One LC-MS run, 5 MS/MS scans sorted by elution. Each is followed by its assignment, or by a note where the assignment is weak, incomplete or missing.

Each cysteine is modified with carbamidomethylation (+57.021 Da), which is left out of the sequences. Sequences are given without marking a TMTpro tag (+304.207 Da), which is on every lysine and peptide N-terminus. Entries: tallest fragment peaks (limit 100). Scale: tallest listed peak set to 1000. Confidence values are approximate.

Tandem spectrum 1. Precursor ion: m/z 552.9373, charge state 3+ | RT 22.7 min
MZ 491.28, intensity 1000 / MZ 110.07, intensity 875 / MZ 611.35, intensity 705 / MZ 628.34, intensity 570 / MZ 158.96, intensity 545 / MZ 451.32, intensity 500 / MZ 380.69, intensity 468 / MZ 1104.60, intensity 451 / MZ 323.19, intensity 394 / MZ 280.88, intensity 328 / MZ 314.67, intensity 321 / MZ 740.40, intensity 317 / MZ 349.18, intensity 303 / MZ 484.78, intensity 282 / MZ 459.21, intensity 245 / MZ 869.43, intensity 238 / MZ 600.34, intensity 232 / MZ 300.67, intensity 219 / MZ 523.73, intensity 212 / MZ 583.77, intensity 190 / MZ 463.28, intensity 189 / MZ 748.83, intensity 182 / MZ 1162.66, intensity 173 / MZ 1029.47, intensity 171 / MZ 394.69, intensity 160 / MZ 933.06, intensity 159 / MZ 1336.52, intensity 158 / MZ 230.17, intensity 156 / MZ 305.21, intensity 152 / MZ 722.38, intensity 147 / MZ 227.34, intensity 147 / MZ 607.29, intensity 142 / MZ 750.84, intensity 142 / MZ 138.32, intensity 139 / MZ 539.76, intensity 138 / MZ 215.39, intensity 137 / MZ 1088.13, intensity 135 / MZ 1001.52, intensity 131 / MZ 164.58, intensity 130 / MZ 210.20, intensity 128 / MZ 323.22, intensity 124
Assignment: GEHCEECK [0.99]
Explained peaks:
immonium H 110.07
whole tag 305.21
b3(2+) 314.67
b4(2+) 394.69
y1 451.32
b5(2+) 459.21
a2 463.28
b2 491.28
b6(2+) 523.73
y6(2+) 583.77
a3 600.34
y2 611.35
b3 628.34
y3-H2O 722.38
y3 740.40
y4 869.43
y5 1029.47

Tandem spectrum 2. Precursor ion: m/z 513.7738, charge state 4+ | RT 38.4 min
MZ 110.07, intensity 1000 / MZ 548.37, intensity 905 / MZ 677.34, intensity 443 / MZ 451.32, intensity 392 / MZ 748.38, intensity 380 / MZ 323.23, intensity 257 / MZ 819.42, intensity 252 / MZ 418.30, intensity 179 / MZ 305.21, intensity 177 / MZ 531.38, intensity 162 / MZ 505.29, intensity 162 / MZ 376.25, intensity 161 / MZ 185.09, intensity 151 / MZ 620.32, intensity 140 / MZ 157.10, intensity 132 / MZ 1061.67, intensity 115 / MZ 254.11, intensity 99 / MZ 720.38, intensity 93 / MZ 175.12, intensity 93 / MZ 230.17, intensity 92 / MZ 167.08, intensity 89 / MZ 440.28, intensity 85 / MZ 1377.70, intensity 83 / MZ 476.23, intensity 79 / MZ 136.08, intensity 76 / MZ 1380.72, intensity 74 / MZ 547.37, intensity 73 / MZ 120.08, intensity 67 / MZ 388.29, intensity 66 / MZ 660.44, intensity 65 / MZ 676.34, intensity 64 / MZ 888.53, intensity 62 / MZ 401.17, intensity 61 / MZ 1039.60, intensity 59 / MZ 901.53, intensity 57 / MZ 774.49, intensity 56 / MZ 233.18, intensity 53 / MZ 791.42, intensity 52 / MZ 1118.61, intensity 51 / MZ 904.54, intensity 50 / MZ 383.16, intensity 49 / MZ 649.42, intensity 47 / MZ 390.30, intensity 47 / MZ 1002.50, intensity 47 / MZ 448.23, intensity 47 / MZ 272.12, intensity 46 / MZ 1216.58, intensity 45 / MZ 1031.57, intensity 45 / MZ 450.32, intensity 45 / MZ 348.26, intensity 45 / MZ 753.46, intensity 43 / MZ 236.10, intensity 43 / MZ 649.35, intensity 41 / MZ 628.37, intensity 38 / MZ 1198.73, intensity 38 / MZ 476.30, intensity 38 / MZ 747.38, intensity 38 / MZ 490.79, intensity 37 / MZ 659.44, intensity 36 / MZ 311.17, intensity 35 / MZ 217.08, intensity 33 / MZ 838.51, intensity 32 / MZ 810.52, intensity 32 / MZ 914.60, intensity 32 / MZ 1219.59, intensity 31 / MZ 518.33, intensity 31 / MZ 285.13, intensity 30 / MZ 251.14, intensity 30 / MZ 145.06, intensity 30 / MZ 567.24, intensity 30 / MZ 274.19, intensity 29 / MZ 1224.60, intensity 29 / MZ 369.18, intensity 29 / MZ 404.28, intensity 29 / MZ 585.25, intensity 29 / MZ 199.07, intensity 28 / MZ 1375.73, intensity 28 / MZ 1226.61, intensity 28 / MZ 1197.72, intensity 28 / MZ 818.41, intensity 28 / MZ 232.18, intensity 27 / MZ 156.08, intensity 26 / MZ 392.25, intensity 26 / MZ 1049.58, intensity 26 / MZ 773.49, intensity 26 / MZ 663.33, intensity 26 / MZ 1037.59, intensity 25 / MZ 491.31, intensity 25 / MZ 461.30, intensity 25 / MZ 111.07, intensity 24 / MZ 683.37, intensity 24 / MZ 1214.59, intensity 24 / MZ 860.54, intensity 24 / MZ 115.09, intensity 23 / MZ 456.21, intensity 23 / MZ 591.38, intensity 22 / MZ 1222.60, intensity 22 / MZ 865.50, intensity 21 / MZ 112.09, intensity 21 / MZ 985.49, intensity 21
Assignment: AEDGAAPSPSSETPK [0.99]
Explained peaks:
int SPS-H2O 254.11
int SPS 272.12
whole tag 305.21
a1 348.26
int PSPS 369.18
b1 376.25
int PSSE 401.17
y1 451.32
int PSPSS 456.21
b2 505.29
y2 548.37
int PSPSSE 585.25
b3 620.32
a4 649.35
y3 649.42
b4 677.34
a5 720.38
b5 748.38
a6 791.42
b6 819.42
y5 865.50
b8-H2O 985.49
y7-H2O 1031.57
y7 1049.58
y8-H2O 1118.61

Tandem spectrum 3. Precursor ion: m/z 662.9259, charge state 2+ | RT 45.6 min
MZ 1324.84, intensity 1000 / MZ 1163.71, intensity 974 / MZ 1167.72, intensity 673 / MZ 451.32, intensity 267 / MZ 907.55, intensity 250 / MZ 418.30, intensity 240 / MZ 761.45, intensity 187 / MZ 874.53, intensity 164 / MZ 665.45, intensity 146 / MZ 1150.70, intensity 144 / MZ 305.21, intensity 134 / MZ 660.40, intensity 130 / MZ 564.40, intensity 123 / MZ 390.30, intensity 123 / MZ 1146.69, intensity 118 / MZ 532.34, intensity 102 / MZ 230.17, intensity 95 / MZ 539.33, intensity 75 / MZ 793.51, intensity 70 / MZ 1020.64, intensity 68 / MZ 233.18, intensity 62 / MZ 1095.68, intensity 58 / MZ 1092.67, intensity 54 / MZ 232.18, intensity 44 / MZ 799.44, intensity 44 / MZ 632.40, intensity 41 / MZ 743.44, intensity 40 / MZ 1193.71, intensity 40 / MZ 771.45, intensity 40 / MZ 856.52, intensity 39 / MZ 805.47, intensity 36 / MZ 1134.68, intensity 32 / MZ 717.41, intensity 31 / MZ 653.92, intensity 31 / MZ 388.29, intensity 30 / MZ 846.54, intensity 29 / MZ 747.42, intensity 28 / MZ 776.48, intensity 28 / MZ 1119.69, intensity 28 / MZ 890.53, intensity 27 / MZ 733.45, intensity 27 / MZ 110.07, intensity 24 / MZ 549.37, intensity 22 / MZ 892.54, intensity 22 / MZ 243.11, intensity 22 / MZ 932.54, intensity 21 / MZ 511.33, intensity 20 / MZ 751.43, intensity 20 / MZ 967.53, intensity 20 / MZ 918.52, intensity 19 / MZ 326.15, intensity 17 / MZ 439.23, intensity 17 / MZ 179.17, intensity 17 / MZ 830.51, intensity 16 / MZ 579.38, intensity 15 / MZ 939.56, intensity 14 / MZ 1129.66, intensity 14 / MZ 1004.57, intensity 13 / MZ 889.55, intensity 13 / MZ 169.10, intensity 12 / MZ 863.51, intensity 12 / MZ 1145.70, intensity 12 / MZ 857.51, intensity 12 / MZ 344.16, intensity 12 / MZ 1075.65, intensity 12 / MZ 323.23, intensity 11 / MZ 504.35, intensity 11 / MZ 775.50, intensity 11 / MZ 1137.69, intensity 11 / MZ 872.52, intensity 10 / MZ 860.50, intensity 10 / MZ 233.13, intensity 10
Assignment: INGATIK [0.65]
Explained peaks:
int NGA 243.11
whole tag 305.21
int NGAT 344.16
a1 390.30
b1 418.30
y1 451.32
a2 504.35
b2 532.34
y2 564.40
a4 632.40
parent-H2O(2+) 653.92
b4 660.40
y3 665.45
a5 733.45
b5-H2O 743.44
b5 761.45
y5-H2O 775.50
y5-NH3 776.48
y5 793.51
a6 846.54
b6-H2O 856.52
b6-NH3 857.51
b6 874.53
y6-H2O 889.55
y6-NH3 890.53
y6 907.55
parent 1324.84

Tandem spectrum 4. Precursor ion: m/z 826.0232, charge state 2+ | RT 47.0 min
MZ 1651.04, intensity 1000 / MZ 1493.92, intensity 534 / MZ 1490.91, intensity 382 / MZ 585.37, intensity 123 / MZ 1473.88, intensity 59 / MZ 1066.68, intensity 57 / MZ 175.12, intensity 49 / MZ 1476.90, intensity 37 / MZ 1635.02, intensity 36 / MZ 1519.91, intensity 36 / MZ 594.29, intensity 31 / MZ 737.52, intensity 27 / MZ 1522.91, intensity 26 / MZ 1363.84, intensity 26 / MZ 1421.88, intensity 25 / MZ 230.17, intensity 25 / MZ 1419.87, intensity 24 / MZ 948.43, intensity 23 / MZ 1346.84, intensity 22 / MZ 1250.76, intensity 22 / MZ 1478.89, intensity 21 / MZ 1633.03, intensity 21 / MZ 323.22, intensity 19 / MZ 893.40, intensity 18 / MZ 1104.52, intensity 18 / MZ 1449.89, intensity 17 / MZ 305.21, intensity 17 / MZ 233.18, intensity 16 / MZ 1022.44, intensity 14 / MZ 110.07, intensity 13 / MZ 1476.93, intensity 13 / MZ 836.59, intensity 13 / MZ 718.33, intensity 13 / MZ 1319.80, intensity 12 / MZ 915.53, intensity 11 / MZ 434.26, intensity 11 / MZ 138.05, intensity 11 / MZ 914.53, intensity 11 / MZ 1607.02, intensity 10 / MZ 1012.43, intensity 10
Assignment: KVTEPSILR [0.90]
Explained peaks:
y1 175.12
whole tag 305.21
y5 585.37
b1 737.52
b2 836.59
y8 914.53
y8 isotope 915.53
b4 1066.68
b6 1250.76
b7 1363.84
b8 1476.93
parent 1651.04

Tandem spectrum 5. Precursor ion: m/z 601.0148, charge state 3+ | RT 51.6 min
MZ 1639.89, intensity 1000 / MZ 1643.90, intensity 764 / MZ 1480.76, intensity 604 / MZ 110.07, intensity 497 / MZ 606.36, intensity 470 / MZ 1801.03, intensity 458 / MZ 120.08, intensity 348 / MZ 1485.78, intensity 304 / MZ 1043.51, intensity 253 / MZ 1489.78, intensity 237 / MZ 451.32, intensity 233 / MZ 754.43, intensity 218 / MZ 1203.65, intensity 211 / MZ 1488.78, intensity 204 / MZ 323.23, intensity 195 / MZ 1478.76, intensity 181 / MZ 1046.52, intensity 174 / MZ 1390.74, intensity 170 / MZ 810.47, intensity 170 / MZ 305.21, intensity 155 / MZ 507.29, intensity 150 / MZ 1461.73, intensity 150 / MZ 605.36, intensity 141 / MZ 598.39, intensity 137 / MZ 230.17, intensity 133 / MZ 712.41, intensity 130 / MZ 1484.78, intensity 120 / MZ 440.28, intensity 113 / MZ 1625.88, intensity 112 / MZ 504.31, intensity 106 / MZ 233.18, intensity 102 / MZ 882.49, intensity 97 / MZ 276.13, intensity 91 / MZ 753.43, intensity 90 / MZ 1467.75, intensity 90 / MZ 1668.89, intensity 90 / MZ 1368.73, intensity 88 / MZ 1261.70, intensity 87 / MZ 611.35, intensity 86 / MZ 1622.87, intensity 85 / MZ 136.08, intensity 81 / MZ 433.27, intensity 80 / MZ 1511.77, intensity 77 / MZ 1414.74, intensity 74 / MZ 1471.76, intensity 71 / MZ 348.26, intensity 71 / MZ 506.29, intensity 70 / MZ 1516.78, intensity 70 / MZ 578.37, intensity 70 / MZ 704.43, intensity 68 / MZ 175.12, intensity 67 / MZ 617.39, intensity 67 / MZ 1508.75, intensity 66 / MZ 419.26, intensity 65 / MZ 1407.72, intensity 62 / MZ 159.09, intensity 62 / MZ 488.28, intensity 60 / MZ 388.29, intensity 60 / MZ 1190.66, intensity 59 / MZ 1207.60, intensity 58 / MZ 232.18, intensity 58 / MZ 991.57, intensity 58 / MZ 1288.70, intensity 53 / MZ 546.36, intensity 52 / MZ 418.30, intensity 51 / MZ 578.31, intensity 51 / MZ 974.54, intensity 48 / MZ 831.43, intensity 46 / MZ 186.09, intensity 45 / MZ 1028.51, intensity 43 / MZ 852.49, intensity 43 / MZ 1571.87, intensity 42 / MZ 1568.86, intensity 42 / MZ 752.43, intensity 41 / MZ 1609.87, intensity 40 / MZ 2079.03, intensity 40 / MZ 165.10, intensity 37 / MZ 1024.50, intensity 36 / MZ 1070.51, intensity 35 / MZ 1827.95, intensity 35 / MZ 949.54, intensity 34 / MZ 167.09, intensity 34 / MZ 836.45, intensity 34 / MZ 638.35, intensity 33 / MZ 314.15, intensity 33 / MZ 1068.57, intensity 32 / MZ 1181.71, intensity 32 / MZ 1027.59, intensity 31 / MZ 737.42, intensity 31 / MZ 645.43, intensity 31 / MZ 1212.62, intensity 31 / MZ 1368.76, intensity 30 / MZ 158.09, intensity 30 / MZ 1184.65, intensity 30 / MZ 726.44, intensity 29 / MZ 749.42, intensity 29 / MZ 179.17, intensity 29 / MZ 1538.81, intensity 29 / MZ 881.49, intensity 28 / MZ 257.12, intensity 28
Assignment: QAISMRPDFK [0.90]
Explained peaks:
immonium F 120.08
whole tag 305.21
b1 433.27
y1 451.32
b2 504.31
y2 598.39
b3 617.39
b4 704.43
y4 810.47
y5-NH3 949.54
b6-NH3 974.54
b6 991.57
y7 1184.65
b8 1203.65
y9 1368.76
parent 1801.03

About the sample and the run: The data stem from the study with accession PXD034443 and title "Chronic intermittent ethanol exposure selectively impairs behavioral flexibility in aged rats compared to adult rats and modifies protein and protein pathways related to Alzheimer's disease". Organism(s): Rattus norvegicus. Sample conditions: material: hippocampus; time: aged (70 weeks old at start); tmt mix: ethanol gavage and water gavage rats; fraction: 12. Protein digestion was performed with trypsin. The mass spectrometer was Q Exactive HF.